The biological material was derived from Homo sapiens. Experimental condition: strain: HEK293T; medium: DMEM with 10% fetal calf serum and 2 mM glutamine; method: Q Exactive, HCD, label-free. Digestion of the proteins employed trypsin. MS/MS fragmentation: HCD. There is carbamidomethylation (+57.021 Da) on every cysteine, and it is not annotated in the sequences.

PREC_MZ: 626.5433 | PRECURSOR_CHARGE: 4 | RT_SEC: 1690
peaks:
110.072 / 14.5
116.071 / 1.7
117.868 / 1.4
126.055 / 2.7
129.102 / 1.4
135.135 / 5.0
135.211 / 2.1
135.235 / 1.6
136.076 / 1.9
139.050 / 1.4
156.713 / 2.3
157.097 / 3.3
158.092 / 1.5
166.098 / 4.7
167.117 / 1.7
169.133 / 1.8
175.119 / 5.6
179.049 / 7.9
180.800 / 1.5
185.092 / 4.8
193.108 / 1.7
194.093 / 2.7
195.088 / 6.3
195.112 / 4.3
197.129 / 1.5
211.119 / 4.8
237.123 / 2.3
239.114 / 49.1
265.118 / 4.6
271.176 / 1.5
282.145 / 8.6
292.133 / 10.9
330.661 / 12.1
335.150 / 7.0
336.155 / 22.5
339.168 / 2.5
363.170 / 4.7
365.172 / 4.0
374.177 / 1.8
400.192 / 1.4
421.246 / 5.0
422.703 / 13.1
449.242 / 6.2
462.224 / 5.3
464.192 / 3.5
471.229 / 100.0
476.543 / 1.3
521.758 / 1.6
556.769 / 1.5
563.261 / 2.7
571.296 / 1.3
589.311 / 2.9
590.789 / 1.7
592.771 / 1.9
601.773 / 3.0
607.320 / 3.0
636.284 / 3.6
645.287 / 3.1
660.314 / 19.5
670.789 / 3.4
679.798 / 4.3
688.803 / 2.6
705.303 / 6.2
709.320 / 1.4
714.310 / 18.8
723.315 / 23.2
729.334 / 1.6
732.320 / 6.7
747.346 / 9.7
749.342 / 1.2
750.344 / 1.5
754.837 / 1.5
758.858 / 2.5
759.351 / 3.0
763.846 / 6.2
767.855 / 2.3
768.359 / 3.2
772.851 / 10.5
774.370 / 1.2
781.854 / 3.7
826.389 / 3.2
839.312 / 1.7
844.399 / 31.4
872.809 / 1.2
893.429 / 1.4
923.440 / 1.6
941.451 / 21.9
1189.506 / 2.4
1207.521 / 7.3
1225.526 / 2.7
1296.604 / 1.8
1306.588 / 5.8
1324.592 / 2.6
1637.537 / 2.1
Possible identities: {"HTPIGTPHSNCSSSVPPSPVECR": "high, 99%"}
Modifications: only the fixed ones
Elemental formula: C103H163N33O36S2
Explained intensity: 68%
Source protein: DNA-binding protein RFX7 (RFX7, Q2KHR2)
Peak labels:
y1	175.119
y2	335.150
y3	464.192
y4	563.261
y5	660.314
y5++	330.661
y6	747.346
y6++	374.177
y7	844.399
y7++	422.703
y8	941.451
y8++	471.229
b2	239.114
b6	607.320
b10++	521.758
b11++	601.773
b12++	645.287
b13++	688.803
b14++	732.320
b15++	781.854
y1-NH3	158.092
y6-H2O	729.334
y6-H2O++	365.172
y7-H2O	826.389
y8-H2O	923.440
y8-H2O++	462.224
b6-H2O	589.311
b11-H2O++	592.771
b12-H2O++	636.284
b13-H2O++	679.798
b14-H2O++	723.315
b15-H2O++	772.851
a2	211.119
internal-PS-CO	157.097
internal-PP-CO	167.117
internal-VP-CO	169.133
internal-PS	185.092
internal-PP	195.112
internal-VP	197.129
internal-PPS	282.145
H immonium	110.072